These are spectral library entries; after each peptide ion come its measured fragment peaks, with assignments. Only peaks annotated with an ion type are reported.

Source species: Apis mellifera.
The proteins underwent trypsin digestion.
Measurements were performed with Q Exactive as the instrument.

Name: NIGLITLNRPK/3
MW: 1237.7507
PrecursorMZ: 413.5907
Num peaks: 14
129.102 24 y1-H2O
130.086 7 y1-NH3
147.113 14 y1
200.140 43 a2
228.134 7 b2
244.166 7 y2
364.722 6 y6^2
485.282 10 internal-TLNR
497.283 8 y4-NH3
514.310 42 y4
627.394 36 y5
711.414 11 y6-NH3
728.440 100 y6
841.530 21 y7
Confidence: 99%

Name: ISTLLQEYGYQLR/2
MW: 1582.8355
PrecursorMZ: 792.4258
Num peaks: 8
136.075 46 Y immonium
175.119 40 y1
201.122 12 b2
284.159 74 b3-H2O
799.411 35 y6
928.441 36 y7
1056.493 100 y8
1169.593 35 y9
Confidence: 99%